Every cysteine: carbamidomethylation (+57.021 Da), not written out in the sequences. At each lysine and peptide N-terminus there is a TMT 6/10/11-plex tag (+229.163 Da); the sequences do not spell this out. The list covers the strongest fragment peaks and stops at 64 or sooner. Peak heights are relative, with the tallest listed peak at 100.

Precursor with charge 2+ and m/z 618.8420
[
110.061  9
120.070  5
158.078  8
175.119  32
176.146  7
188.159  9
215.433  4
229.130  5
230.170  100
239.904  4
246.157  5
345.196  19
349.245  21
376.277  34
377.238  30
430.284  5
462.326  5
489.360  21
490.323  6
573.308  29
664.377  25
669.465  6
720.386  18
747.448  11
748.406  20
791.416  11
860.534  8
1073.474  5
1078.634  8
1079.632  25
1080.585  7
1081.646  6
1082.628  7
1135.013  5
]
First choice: DLDFASLAR, 99%
Mass error: -1.5 ppm
Intensity explained: 48%
Bond coverage: 6 of 8
Measured neutral mass: 1235.669 Da
Order not shown by the fragments: L2-D3, S6-L7
Matched peaks: 175.119 [y1], 246.157 [y2], 664.377 [y6], 345.196 [b1], 573.308 [b3], 720.386 [b4], 791.416 [b5], 229.130 [y2-NH3], 430.284 [a2], 230.170 [tag ion]

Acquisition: Taxonomy: Homo sapiens. Protease used: trypsin. Spectra from Q Exactive.